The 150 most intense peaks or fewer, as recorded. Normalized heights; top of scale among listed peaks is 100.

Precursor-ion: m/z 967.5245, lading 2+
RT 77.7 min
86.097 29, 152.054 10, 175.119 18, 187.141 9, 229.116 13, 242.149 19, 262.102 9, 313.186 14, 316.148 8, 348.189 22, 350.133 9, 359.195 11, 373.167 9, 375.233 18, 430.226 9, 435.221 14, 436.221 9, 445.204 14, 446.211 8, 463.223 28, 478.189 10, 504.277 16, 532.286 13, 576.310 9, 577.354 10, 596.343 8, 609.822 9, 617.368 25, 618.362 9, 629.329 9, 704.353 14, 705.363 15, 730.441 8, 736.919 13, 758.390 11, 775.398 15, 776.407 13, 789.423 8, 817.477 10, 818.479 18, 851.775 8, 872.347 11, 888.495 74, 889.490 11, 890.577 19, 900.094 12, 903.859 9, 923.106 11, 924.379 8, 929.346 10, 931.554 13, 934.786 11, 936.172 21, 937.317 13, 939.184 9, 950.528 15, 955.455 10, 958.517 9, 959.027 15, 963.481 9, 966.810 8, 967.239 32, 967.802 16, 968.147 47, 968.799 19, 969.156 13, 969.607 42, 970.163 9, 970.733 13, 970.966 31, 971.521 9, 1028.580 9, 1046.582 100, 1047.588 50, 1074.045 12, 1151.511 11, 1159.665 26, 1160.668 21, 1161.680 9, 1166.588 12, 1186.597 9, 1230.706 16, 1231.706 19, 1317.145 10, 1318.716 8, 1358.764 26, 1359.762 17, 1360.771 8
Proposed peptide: LDSFIQAIGTASILETVR
Match confidence: near certain
Elemental formula: C86H144N22O28
Monoisotopic mass: 1933.0520 Da
Error: -9.1 ppm
Explained intensity: 52%
Backbone bonds with an ion: 13 of 17
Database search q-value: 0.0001
Source protein: Acetolactate synthase small subunit (ilvN, A0ABR6VEI0)
Protein positions: 131-148
Protein's organism: Pseudomonas taiwanensis
Precursor neutral mass: 1933.034 Da
Residues the ladder does not order: L1-D2, G9-A11, T16-V17
Ion assignments: imm(L/I) 86.097 | y1 175.119 | b2 229.116 | internal IQ 242.149 | internal IQA 313.186 | b3 316.148 | internal SFI 348.189 | internal DSF 350.133 | y3 375.233 | a4 435.221 | a4 iso1 436.221 | b4-H2O 445.204 | b4-H2O iso1 446.211 | b4 463.223 | y4 504.277 | b5 576.310 | y5 617.368 | b6 704.353 | y6 730.441 | b7 775.398 | b7 iso1 776.407 | y7 817.477 | b8 888.495 | precursor-H2O++ 958.517 | precursor-NH3++ 959.027 | y10-H2O 1028.580 | y10 1046.582 | y10 iso1 1047.588 | y11 1159.665 | y11 iso1 1160.668 | y11 iso2 1161.680 | b12-H2O 1186.597 | y12 1230.706 | y12 iso1 1231.706 | y13 1358.764 | y13 iso1 1359.762 | y13 iso2 1360.771

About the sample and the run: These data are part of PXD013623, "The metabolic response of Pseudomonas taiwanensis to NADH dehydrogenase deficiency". Species of origin: Pseudomonas taiwanensis. Conditions of this sample: strain: VLB120; material: cells. The peptides come from proteins digested with trypsin. Spectra were acquired on 6550 iFunnel Q-TOF LC/MS.